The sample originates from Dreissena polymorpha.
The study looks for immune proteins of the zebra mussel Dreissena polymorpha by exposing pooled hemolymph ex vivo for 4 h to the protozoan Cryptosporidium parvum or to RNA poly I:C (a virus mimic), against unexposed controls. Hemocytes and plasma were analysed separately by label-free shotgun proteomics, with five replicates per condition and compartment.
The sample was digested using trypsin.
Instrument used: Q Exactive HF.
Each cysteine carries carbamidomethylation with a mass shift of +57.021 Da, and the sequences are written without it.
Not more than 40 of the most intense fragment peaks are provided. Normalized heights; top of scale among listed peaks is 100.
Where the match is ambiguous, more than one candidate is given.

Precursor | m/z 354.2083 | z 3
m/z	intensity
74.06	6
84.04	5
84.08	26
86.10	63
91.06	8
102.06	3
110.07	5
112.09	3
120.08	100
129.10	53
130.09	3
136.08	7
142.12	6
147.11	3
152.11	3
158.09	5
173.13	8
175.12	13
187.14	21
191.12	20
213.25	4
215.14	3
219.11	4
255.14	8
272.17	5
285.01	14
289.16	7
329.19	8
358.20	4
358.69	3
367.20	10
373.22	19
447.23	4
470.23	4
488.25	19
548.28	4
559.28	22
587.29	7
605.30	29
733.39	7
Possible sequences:
- LTLKGTGTGGR, probability 99%
PTMs: none; Elemental formula: C44H81N15O15; Share of listed intensity explained: 39%; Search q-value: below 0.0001; Protein: Integrin alpha-2 domain-containing protein (DPMN_058602, A0A9D4C2H5); Residues: 259-269; Taxon: Dreissena polymorpha; Measured neutral mass: 1059.603 Da
Fragment assignments:
86.10	imm. L/I
605.30	y7
84.08	imm. K-NH3
187.14	a2
175.12	y1
367.20	y8 2+
289.16	y3
733.39	y8
587.29	y7-H2O
74.06	imm. T
158.09	y1-NH3
447.23	y5
358.20	y8-H2O 2+
548.28	y6
358.69	y8-NH3 2+
215.14	b2
112.09	imm. R-NH3